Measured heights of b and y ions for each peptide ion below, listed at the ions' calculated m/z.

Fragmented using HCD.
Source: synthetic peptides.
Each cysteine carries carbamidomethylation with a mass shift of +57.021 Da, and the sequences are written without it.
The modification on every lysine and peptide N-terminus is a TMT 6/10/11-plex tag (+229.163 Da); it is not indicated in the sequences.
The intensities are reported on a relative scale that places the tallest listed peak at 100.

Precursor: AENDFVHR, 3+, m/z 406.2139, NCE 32
1. 659.320 [100.0] = b4
2. 312.178 [84.0] = y2
3. 411.246 [77.0] = y3
4. 430.250 [47.0] = b2
5. 175.119 [44.0] = y1
6. 544.293 [38.0] = b3
7. 301.207 [33.0] = b1
8. 558.315 [22.0] = y4
9. 156.593 [14.0] = y2++
10. 806.388 [11.0] = b5
11. 673.342 [7.0] = y5
12. 206.127 [6.0] = y3++
13. 279.661 [6.0] = y4++
14. 337.174 [2.0] = y5++
15. 905.457 [2.0] = b6
16. 787.385 [1.0] = y6

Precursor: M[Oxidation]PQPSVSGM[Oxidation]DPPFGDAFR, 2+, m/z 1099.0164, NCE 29
1. 906.447 [100.0] = y8
2. 377.206 [17.0] = b1
3. 393.224 [12.0] = y3
4. 1291.586 [6.0] = b10
5. 602.317 [5.0] = b3
6. 175.119 [3.0] = y1
7. 565.273 [2.0] = y5
8. 809.394 [2.0] = y7
9. 885.470 [1.0] = b6
10. 1595.716 [1.0] = y15
11. 1820.827 [1.0] = y17

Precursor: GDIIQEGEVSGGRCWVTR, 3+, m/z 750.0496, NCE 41
1. 402.219 [100.0] = b2
2. 515.303 [91.0] = b3
3. 628.387 [64.0] = b4
4. 175.119 [55.0] = y1
5. 756.445 [25.0] = b5
6. 682.330 [21.0] = y12++
7. 589.298 [14.0] = y10++
8. 721.345 [14.0] = y5
9. 923.965 [14.0] = y16++
10. 276.167 [12.0] = y2
11. 1071.552 [11.0] = b8
12. 561.314 [10.0] = y4
13. 885.488 [10.0] = b6
14. 287.192 [9.0] = b1
15. 942.509 [9.0] = b7
16. 1037.515 [8.0] = b17++
17. 375.235 [6.0] = y3
18. 867.423 [6.0] = y15++
19. 810.881 [5.0] = y14++
20. 539.764 [4.0] = y9++
21. 496.248 [3.0] = y8++
22. 746.852 [3.0] = y13++
23. 764.402 [3.0] = b13++
24. 467.737 [2.0] = y7++
25. 937.457 [2.0] = b15++
26. 991.489 [2.0] = y8
27. 1170.620 [2.0] = b9

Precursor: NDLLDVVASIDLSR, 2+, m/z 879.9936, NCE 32
1. 800.435 [100.0] = b5
2. 375.235 [88.9] = y3
3. 459.240 [85.5] = b2
4. 959.552 [63.3] = y9
5. 1300.747 [42.2] = y12
6. 998.572 [38.9] = b7
7. 572.324 [37.8] = b3
8. 899.504 [36.7] = b6
9. 1384.752 [36.7] = b11
10. 175.119 [34.4] = y1
11. 1074.579 [34.4] = y10
12. 685.408 [31.1] = b4
13. 1187.663 [31.1] = y11
14. 344.213 [23.3] = b1
15. 1069.609 [23.3] = b8
16. 1415.774 [21.1] = y13
17. 761.415 [20.0] = y7
18. 860.484 [20.0] = y8
19. 1156.641 [14.4] = b9
20. 262.151 [8.9] = y2
21. 690.378 [7.8] = y6
22. 1584.868 [7.8] = b13
23. 490.262 [4.4] = y4
24. 603.346 [4.4] = y5

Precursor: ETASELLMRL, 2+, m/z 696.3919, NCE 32
1. 630.845 [100.0] = b9++
2. 747.372 [74.0] = b5
3. 359.213 [71.0] = b1
4. 860.456 [71.0] = b6
5. 973.540 [66.0] = b7
6. 645.412 [58.0] = y5
7. 1033.571 [53.0] = y9
8. 861.486 [34.0] = y7
9. 1104.581 [19.0] = b8
10. 531.298 [18.0] = b3
11. 460.260 [17.0] = b2
12. 932.523 [15.0] = y8
13. 288.203 [14.0] = y2
14. 532.328 [12.0] = y4
15. 618.330 [11.0] = b4

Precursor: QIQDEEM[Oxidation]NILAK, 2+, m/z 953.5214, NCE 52
1. 358.229 [100.0] = b1
2. 714.398 [22.0] = b4
3. 376.276 [21.0] = y1
4. 471.313 [20.0] = b2
5. 447.313 [13.0] = y2
6. 599.371 [9.0] = b3
7. 843.441 [6.0] = b5
8. 560.397 [5.0] = y3
9. 972.484 [4.0] = b6
10. 673.481 [1.0] = y4

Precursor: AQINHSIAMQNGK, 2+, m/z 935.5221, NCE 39
1. 429.266 [100.0] = b2
2. 656.393 [85.0] = b4
3. 1077.592 [54.0] = y8
4. 877.476 [53.0] = y6
5. 301.207 [50.0] = b1
6. 542.350 [44.0] = b3
7. 880.484 [43.0] = b6
8. 547.340 [42.0] = y3
9. 1064.605 [36.0] = b8
10. 433.297 [32.0] = y2
11. 675.399 [32.0] = y4
12. 793.452 [29.0] = b5
13. 806.439 [29.0] = y5
14. 993.568 [26.0] = b7
15. 1214.651 [21.0] = y9
16. 1441.778 [13.0] = y11
17. 1195.646 [12.0] = b9